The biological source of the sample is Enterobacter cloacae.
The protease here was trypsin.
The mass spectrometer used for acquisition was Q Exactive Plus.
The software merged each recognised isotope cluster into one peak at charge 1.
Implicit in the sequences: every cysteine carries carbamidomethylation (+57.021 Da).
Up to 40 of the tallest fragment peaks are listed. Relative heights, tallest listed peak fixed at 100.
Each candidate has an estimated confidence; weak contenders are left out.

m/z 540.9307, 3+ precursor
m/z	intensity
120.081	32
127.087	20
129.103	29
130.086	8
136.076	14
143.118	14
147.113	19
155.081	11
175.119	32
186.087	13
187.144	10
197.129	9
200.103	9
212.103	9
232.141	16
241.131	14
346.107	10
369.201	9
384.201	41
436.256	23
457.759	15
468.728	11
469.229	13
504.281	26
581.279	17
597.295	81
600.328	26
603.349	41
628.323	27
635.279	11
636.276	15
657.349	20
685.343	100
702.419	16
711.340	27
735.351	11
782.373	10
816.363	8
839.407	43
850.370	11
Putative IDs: {"[Formyl]-RAGAPFGPGANPMHGR": "probable, 85%", "other": "unlikely, 15%"}
Mods: formylation on the N-terminus | Chemical formula: C69H105N25O19S | Calculated mass: 1619.7739 Da | Error: -2.3 ppm | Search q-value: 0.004 | Observed mass: 1619.770 Da | Order not fixed by the main ion series: R1-A4, P8-G9, P12-M13
Interpreted peaks:
685.343  b7
597.295  y5
384.201  b4
175.119  y1
120.081  imm(F)
711.340  y6
628.323  b6
600.328  a6
127.087  internal GP-CO
657.349  a7
232.141  y2
241.131  b5²⁺
186.087  internal AN
469.229  y9²⁺ iso1
468.728  y9²⁺
155.081  internal GP
782.373  y7
212.103  internal NP
200.103  internal AGA
369.201  y3